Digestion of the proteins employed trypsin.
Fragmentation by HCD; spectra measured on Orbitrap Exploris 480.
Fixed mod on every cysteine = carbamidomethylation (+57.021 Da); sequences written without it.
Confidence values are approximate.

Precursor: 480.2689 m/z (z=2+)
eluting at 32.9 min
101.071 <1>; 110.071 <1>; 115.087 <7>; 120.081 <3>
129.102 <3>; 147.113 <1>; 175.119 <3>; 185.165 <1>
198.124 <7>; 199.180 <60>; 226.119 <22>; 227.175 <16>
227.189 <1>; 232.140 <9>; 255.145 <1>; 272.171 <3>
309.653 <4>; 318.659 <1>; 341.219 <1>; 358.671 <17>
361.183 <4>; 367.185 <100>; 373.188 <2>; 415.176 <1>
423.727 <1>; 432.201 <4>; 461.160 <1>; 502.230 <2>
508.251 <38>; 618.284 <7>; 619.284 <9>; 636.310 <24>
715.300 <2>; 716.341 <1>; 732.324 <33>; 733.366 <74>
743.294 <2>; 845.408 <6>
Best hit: LLPQFEGR [99%]
Theoretical neutral mass: 958.5236 Da | Error: -0.4 ppm | Bond coverage: 7 of 7 | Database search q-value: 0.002 | Precursor neutral mass: 958.523 Da
Peak assignments: 101.071 (Imm-Q); 120.081 (Imm-F); 175.119 (y1); 198.124 (internal-PQ-CO); 199.180 (a2); 226.119 (internal-PQ); 227.175 (b2); 232.140 (y2); 309.653 (y5-H2O(2+)); 318.659 (y5(2+)); 358.671 (y6-NH3(2+)); 361.183 (y3); 367.185 (y6(2+)); 373.188 (internal-PQF); 423.727 (y7(2+)); 502.230 (internal-PQFE); 508.251 (y4); 619.284 (y5-NH3); 636.310 (y5); 716.341 (y6-NH3); 733.366 (y6)
Probable second peptide in the scan: IINWCPR/2 at m/z 479.75, with 272.171 (y2); 341.219 (b3); 432.201 (y3); 618.284 (y4); 732.324 (y5); 845.408 (y6)